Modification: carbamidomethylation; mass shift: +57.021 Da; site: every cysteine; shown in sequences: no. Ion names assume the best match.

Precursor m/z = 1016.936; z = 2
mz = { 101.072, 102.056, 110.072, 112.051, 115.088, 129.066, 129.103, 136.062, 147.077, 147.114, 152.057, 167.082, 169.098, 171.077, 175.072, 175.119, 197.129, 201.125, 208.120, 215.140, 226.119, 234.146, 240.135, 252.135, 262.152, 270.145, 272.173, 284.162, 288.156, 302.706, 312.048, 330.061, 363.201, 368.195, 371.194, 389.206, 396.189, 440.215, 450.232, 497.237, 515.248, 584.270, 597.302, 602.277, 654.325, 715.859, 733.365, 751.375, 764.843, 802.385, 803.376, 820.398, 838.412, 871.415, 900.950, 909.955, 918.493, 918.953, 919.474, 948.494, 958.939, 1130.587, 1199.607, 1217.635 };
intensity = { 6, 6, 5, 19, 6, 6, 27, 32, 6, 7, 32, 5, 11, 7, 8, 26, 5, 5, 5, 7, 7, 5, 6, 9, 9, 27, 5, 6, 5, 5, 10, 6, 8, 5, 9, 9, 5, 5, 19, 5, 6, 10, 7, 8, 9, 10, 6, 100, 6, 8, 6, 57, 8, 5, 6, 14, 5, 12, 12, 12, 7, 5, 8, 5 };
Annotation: [(175.119, "y1"), (262.152, "y2"), (363.201, "y3"), (450.232, "y4"), (597.302, "y5"), (654.325, "y6"), (751.375, "y7"), (175.072, "b2"), (288.156, "b3"), (389.206, "b4"), (733.365, "y7-H2O"), (820.398, "y8-H3PO4"), (948.494, "y9-H3PO4"), (270.145, "b3-H2O"), (371.194, "b4-H2O"), (515.248, "b6-H2O"), (602.277, "b7-H2O"), (147.077, "a2"), (197.129, "LT-H2O internal"), (201.125, "SL internal"), (215.140, "LT internal")]
Candidate peptides:
1. SSLTSGSSS(ph)IKS(ph)PGFSTSR - unlikely, 30%
2. SSLTSGS(ph)SSIKS(ph)PGFSTSR - unlikely, 30%
3. SSLTSGSS(ph)SIKS(ph)PGFSTSR - unlikely, 25%
4. SSLTS(ph)GSSSIKS(ph)PGFSTSR - unlikely, 10%
The fragments leave the site open.
Neutral mass: 2031.857 Da

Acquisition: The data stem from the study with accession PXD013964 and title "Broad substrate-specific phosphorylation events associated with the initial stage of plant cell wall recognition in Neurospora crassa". Source species: Neurospora crassa. Sample details: strain: FGSC 2489; genotype: wild type; medium: Vogel's salts, pre-grown on 2% sucrose; treatment: D-xylose; dose: 2 mM; time: 2 minute; extract: IMAC phosphopeptide enrichment. MS instrument: Q Exactive.